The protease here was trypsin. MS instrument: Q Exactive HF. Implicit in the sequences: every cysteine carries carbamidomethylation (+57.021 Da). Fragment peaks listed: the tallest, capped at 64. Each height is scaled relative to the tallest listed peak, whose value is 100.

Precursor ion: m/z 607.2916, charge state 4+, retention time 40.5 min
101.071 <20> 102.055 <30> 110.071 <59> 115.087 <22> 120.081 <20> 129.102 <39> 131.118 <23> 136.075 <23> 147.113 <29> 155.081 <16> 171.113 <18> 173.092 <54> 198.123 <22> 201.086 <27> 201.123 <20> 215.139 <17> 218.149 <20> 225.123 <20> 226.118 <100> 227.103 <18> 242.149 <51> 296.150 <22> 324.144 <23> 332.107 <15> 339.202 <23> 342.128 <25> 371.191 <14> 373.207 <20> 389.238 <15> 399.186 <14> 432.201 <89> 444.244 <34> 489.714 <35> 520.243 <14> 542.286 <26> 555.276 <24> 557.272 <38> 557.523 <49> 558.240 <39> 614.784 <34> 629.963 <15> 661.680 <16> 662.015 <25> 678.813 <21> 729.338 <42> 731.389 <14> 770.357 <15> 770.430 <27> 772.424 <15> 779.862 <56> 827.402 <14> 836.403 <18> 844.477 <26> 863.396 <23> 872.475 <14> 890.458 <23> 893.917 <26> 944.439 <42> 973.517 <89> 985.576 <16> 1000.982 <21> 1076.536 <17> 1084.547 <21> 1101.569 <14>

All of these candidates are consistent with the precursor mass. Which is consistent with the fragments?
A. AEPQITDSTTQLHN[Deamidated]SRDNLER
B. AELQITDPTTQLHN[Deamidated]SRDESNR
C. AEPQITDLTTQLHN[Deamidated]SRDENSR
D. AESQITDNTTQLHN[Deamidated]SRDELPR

C, i.e. AEPQITDLTTQLHN[Deamidated]SRDENSR. Ion types: b and y; matched: 6 for A, 10 for B, 15 for C and 2 for D.

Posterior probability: 98%
Peak annotations: imm(Q) at 101.071, imm(E) at 102.055, imm(H) at 110.071, a2 at 173.092, b2 at 201.086, int. PQI at 339.202, y7²⁺ at 432.201, int. LTTQ at 444.244, y8²⁺ at 489.714, y13³⁺ at 520.243, int. PQITD at 555.276, y19⁴⁺ at 557.272, y19⁴⁺ iso1 at 557.523, y9²⁺ at 558.240, y10²⁺ at 614.784, y16³⁺ at 629.963, y11²⁺ at 678.813, y12²⁺ at 729.338, y13²⁺ at 779.862, y14-H2O²⁺ at 827.402, y14²⁺ at 836.403, y7 at 863.396, y15²⁺ at 893.917, y16²⁺ at 944.439, y17²⁺ at 1000.982